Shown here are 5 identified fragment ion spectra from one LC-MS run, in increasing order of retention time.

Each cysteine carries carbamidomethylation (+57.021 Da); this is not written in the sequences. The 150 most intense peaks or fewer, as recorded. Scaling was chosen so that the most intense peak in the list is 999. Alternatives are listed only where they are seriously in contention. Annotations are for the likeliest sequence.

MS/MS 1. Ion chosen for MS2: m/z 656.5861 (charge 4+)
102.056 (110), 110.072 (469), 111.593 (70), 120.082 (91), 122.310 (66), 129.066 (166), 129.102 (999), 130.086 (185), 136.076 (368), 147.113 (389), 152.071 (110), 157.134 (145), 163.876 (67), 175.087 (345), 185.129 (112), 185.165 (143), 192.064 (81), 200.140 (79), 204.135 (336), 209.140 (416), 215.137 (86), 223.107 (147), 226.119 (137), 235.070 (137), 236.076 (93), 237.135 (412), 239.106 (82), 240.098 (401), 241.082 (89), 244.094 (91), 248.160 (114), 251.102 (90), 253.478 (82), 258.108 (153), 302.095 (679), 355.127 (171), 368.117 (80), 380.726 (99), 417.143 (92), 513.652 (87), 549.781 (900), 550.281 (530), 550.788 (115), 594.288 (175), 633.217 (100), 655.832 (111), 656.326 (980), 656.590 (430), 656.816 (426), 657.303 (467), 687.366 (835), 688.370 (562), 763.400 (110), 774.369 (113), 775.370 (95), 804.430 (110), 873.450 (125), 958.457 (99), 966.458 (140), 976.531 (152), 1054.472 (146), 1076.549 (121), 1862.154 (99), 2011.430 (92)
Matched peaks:
102.056,imm. E
110.072,imm. H
129.102,y1-H2O
130.086,y1-NH3
147.113,y1
209.140,a2
215.137,y4-NH3++
237.135,b2
248.160,y2
594.288,b5
774.369,b13++
804.430,b7
958.457,b17-H2O++
976.531,y9
Sequences that fit: {"HVVEEPLKDEQENVSEAKDVVTK at M+1": "90%"}
Mods: none | Formula: C112H184N30O42 | Neutral mass: 2622.315 Da (M+1 peak)

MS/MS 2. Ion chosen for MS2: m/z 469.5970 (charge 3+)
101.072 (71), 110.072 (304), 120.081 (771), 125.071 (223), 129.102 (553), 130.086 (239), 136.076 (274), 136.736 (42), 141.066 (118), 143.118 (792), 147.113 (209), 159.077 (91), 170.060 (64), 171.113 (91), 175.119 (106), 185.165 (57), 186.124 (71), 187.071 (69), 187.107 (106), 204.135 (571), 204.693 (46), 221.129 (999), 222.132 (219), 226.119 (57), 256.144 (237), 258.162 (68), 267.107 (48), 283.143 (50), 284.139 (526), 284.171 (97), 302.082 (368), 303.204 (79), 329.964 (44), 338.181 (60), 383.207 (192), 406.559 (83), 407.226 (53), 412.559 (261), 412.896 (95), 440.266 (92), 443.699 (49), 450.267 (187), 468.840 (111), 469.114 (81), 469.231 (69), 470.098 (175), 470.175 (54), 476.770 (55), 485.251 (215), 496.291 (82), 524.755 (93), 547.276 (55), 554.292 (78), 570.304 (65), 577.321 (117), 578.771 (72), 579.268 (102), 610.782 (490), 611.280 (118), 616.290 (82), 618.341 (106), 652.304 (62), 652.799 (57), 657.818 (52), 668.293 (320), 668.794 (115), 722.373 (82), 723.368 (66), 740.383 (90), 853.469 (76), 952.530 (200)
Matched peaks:
110.072,imm. H
129.102,y1-H2O
130.086,y1-NH3
136.076,imm. Y
143.118,a2
147.113,y1
171.113,b2
284.171,y2
383.207,int PWV
412.559,y10+++
412.896,y10+++ iso1
440.266,y4
476.770,y8++
496.291,int LPWV
577.321,y5
618.341,y10++
740.383,y6
853.469,y7
952.530,y8
Sequences that fit: {"GLPWVLYHGVHK at M+1": "99%"}
Mods: none | Formula: C69H100N18O14 | Neutral mass: 1405.769 Da (M+1 peak)

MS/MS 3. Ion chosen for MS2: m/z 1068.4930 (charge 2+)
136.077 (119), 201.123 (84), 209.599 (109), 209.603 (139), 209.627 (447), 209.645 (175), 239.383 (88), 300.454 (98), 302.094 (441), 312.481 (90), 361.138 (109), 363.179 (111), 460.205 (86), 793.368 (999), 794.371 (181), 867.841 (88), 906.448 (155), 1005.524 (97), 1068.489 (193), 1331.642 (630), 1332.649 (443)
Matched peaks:
361.138,b4
363.179,y3
460.205,b5
793.368,y7
794.371,y7 iso1
906.448,y8
1005.524,y9
1331.642,y12
1332.649,y12 iso1
Sequences that fit: {"TSGDVETNPNDVLPEGFMGR at M+1": "90%"}
Mods: none | Formula: C89H139N25O34S | Neutral mass: 2134.971 Da (M+1 peak)

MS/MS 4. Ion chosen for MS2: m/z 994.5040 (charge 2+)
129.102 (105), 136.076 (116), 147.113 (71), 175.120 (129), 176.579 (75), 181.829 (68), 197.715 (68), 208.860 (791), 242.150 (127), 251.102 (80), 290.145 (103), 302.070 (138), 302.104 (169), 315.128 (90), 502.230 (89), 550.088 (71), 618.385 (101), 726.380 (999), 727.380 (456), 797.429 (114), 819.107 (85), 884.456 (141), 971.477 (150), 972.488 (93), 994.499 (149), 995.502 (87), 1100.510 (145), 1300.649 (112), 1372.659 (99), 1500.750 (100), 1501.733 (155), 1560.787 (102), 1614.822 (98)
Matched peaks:
175.120,y1
242.150,b3
290.145,y2
726.380,y6
727.380,y6 iso1
797.429,y7
884.456,y8
971.477,y9
972.488,y9 iso1
1100.510,y10
1300.649,y12
1500.750,y14
Sequences that fit: {"GIAMLEASLESSAPPLEDR at M+2": "99%"}
Mods: none | Formula: C84H140N22O31S | Neutral mass: 1986.993 Da (M+2 peak)

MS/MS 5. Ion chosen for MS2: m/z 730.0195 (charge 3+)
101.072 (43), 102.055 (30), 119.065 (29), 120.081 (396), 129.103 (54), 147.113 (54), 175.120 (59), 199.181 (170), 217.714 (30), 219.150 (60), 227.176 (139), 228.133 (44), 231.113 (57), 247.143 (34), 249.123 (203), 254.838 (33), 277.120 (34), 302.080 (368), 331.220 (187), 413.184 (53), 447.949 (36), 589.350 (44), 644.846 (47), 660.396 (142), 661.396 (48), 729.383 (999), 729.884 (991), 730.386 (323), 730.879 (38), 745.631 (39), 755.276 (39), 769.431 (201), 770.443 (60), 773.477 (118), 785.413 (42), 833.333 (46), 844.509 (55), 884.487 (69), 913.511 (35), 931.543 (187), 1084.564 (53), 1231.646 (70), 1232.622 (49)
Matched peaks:
102.055,a1
120.081,imm. F
129.103,y1-H2O
147.113,y1
249.123,a2
277.120,b2
589.350,y5
660.396,y6
661.396,y6 iso1
773.477,y7
844.509,y8
931.543,y9
Sequences that fit: {"EFPKDESM[Oxidation]EFSALASLLEK at M+1": "90%"}
Mods: oxidation on M8 | Formula: C97H151N21O34S | Neutral mass: 2187.037 Da (M+1 peak)

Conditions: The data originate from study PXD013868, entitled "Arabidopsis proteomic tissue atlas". Derived from Arabidopsis thaliana. Recorded for this sample: strain: Columbia-0; genotype: wild type. Digestion was done with trypsin. Acquisition details: instrument Q Exactive HF, fragmentation HCD.